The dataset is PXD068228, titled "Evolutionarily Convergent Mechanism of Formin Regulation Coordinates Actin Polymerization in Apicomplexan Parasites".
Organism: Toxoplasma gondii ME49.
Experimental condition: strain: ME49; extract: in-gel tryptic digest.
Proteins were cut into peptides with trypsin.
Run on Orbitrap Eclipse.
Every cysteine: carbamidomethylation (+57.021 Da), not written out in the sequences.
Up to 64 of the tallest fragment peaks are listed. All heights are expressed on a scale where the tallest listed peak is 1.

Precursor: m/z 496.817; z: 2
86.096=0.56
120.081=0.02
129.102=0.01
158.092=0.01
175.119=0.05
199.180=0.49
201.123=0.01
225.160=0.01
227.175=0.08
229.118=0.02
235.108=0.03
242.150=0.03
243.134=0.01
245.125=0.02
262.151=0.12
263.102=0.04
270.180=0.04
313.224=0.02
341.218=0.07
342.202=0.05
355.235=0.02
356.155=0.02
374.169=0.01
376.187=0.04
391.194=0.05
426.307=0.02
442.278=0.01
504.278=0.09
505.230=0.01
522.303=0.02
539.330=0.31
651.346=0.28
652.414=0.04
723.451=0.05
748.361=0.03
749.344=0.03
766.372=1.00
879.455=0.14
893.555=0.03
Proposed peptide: VGLAIPGPLR
Match probability: 0.99
Modified residues: none | Matched intensity: 33% | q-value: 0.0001 | Organism: Toxoplasma gondii | Neutral mass: 991.619 Da | Residues whose order the peaks leave open: G2-L3, G7-L9
Marked peaks:
86.096 immonium L/I
539.330 y5
341.218 b4
723.451 y7
175.119 y1
270.180 b3
652.414 y6
242.150 int GLA
893.555 y9
313.224 a4
355.235 int GLAI
522.303 y5-NH3
158.092 y1-NH3
129.102 a2
442.278 y4
Probable second peptide in the scan: LIDFLESR/2 at m/z 496.77, with b2 227.175, y2 262.151, b3 342.202, y3 391.194, y4 504.278, y5 651.346, y6 766.372, y7 879.455